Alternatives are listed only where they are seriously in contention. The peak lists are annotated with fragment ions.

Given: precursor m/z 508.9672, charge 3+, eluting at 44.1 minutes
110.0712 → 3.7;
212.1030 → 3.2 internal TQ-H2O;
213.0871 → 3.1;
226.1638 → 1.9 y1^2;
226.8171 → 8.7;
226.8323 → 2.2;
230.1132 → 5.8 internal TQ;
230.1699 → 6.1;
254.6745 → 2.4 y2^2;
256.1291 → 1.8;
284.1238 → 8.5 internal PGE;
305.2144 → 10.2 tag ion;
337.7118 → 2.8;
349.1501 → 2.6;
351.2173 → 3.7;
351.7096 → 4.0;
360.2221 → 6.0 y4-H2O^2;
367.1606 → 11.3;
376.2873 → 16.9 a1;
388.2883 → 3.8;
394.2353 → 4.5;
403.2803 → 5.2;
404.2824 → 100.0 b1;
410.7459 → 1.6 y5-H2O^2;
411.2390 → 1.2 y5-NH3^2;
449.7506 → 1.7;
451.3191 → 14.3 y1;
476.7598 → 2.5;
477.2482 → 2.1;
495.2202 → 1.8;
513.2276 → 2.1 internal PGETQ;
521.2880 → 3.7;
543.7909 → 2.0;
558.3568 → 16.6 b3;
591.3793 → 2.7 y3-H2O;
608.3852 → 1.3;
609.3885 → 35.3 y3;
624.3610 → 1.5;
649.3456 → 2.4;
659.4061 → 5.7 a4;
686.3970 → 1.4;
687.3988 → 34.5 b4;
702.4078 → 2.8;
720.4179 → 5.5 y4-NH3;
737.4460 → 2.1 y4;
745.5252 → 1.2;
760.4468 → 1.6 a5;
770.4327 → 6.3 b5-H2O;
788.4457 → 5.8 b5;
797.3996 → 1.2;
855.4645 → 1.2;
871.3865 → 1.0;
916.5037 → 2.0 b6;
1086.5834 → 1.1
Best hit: [TMTpro]-VPGETQTGK[TMTpro]
Conf.: 99%
Other possibilities: none
Modified residues: a TMTpro tag on the N-terminus and a TMTpro tag on K9; Calculated mass: 1523.8805 Da; Cleavages seen: 7 of 8

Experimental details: The peptides come from proteins digested with trypsin. What were the spectra measured on? Orbitrap Fusion Lumos.